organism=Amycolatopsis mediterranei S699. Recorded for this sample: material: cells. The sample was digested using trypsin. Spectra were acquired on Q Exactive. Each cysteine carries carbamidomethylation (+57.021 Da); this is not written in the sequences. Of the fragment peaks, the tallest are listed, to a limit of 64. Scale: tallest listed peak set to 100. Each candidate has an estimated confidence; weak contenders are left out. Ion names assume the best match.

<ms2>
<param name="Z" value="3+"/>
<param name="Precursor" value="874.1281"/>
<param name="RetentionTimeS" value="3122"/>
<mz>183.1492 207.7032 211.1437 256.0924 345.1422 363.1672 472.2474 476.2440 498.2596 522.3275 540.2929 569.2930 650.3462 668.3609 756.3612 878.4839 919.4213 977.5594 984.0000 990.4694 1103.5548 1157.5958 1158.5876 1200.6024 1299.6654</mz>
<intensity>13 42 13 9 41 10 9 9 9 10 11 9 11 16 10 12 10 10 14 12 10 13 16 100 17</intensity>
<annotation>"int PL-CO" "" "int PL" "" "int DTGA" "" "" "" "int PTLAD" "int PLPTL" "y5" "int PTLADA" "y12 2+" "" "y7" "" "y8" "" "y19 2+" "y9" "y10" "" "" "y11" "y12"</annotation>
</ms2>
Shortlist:
#1 VDTGAPLPTLADAVVPLAYTDGHQAK (strong, 90%)
Modified residues: none; Calculated monoisotopic mass: 2619.3544 Da; Error: +3.1 ppm; Share of listed intensity explained: 67%; Bond coverage: 8 of 25; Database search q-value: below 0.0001; Protein: Molybdopterin molybdenumtransferase (RAM_42680, A0A9R0P629); Location: 113-138; Taxon: Amycolatopsis mediterranei; Residues whose order the peaks leave open: V1-L7, P8-V14, T20-D21, G22-K26